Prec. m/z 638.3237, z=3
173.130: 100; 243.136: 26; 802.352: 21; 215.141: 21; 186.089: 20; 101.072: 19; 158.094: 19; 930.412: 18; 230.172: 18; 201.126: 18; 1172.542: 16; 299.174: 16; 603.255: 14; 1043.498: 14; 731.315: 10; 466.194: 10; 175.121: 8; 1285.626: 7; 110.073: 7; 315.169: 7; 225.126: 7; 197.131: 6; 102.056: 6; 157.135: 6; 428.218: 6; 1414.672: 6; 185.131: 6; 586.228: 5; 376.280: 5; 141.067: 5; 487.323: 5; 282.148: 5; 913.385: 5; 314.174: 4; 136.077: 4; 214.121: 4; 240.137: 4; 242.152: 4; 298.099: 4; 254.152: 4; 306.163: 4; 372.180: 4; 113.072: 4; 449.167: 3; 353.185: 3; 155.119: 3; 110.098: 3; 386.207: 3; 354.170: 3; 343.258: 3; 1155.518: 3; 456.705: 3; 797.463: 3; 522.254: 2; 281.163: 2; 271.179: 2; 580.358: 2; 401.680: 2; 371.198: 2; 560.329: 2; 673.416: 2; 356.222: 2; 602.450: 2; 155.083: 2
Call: TVNALEIELQAQHC(+57.02)MR, confident, 99%
Chemical formula: C79H133N25O26S2
Share of listed intensity explained: 84%
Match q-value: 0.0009
Precursor neutral mass: 1911.949 Da
Stretches of unproven order: T1-V2
Assigned peaks: 175.121 [y1], 306.163 [y2], 466.194 [y3], 603.255 [y4], 731.315 [y5], 802.352 [y6], 401.680 [y6^2+], 930.412 [y7], 1043.498 [y8], 522.254 [y8^2+], 1172.542 [y9], 1285.626 [y10], 1414.672 [y11], 201.126 [b2], 315.169 [b3], 386.207 [b4], 158.094 [y1-17], 449.167 [y3-17], 586.228 [y4-17], 913.385 [y7-17], 1155.518 [y9-17], 173.130 [a2], 157.135 [int. AL-28], 185.131 [int. AL], 186.089 [int. NA], 214.121 [int. VN], 215.141 [int. LE-28], 225.126 [int. LE-18], 242.152 [int. LQ], 243.136 [int. LE], 298.099 [int. HC(+57.02)], 299.174 [int. NAL], 314.174 [int. ALE], 353.185 [int. ELQ-18], 354.170 [int. EIE-18], 356.222 [int. LEI], 371.198 [int. ELQ], 372.180 [int. EIE], 428.218 [int. NALE], 101.072 [Q immonium], 102.056 [E immonium], 110.073 [H immonium]

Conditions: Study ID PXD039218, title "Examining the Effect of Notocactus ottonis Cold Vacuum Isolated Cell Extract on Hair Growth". The sample: organism: Mus musculus; material: skin; treatment: vehicle (propylene glycol, ethanol, water); time: 1 week; fraction: 4. The proteins underwent trypsin digestion. Instrument = Q Exactive; fragmentation = HCD.